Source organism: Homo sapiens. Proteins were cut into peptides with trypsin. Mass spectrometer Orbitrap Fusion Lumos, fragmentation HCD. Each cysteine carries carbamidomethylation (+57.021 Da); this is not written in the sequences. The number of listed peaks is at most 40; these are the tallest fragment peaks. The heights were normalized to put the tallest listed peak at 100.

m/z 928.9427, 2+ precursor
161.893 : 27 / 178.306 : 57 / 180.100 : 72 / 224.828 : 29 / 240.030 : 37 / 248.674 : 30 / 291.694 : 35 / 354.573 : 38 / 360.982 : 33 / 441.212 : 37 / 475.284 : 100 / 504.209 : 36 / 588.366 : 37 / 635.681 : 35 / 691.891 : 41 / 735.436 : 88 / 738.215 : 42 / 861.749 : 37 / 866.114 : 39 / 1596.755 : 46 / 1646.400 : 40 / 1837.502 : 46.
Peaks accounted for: 475.284 (y4), 588.366 (y5), 735.436 (y6), 1596.755 (y13), 504.209 (b4)
Possible identities: {"LM(ox)QDDEM(ox)NIFINLTK": "high"}
Modifications: oxidation on M2 and oxidation on M7 | Formula: C79H129N19O28S2 | Theoretical neutral mass: 1855.8696 Da | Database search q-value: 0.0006 | Protein match: Dual specificity calcium/calmodulin-dependent 3',5'-cyclic nucleotide phosphodiesterase 1B (PDE1B, Q01064) | Location: 303-317